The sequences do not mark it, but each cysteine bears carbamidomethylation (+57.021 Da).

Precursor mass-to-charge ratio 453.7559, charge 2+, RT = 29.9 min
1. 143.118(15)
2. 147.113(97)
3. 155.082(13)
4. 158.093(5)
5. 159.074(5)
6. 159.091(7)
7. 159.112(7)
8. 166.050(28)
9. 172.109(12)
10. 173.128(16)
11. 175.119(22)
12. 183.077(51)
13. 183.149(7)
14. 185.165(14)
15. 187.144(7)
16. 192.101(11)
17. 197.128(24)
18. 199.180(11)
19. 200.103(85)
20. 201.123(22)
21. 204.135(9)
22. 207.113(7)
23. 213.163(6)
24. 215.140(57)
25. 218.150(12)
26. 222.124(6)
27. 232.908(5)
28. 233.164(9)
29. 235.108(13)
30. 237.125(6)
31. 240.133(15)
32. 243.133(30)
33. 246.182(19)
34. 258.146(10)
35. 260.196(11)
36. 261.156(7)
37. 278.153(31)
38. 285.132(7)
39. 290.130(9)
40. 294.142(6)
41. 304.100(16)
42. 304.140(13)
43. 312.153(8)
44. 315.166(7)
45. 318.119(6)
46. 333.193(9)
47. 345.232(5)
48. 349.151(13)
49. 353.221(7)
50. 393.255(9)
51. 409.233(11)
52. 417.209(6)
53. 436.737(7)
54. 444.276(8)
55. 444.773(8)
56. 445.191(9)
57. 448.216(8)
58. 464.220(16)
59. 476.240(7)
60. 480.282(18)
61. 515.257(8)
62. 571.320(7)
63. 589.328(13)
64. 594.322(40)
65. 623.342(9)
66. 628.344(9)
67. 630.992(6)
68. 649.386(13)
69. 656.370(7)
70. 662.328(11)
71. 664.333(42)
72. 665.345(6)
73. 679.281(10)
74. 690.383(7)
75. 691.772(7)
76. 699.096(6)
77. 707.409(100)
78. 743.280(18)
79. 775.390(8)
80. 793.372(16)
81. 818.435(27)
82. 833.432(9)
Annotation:
147.113,y_1 +K
246.182,y_2 +V
480.282,y_4 +SF
594.322,y_5 +N
707.409,y_6 +L
200.103,b_2 +AQ
690.383,y_6-NH3
818.435,y_7-NH3
409.233,y_7-H2O²⁺
183.077,b_2-NH3
172.109,a_2
315.166,int LNS
349.151,int NSF
448.216,int NSFV
Candidates, best first: {"AQLNSFVK": "99%"}
Theoretical neutral mass: 905.4971 Da | Error: +0.2 ppm | Matched intensity: 38% | Cleavages seen: 5 of 7 | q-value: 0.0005 | Taxon: Bos taurus | Neutral mass: 905.497 Da

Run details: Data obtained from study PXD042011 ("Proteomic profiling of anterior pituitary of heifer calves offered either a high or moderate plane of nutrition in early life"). The sample originates from Bos taurus. Experimental condition: material: anterior pituitary; time: 21 weeks of age. The enzyme used for digestion was trypsin. For these measurements the instrument was Q Exactive HF and fragmentation was done by HCD.